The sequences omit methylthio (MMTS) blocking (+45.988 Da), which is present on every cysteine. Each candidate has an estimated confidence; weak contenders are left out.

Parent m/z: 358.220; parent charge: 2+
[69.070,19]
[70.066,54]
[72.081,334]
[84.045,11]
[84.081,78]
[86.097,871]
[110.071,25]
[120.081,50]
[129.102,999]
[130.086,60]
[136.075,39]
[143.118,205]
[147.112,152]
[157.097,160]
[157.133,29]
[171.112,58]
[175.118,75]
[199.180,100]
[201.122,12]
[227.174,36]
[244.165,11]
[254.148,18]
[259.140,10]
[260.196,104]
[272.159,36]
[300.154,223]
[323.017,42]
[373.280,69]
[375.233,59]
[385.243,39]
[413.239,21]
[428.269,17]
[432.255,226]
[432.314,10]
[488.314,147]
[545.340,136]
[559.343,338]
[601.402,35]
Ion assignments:
147.11	y1 +K
260.20	y2 +I
373.28	y3 +L
559.34	y5 +AD
157.10	b2 +GV
130.09	y1-NH3
129.10	a2
143.12	internal VA-CO
171.11	internal VA
199.18	internal LI-CO
227.17	internal LI
300.15	internal ADL
413.24	internal ADLI
72.08	imm V
84.08	imm K-NH3
86.10	imm L/I
Ranked matches: {"GVADLIK": "98%"}
Elemental formula: C32H58N8O10
Calculated mass: 714.4276 Da
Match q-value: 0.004
Protein match: tRNA(Thr) (cytosine(32)-N(3))-methyltransferase (ABP140, Q08641)
Protein positions: 2-8
Taxon: Saccharomyces cerevisiae
Order taken from the database: G1-V2, A3-D4

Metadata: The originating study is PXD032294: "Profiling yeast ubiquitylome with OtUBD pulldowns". The biological material was derived from Saccharomyces cerevisiae. Conditions of this sample: material: whole cell lysate, affinity pulldown eluate; medium: YPD; time: mid-exponential phase. Protein digestion was performed with trypsin. Which instrument? Q Exactive.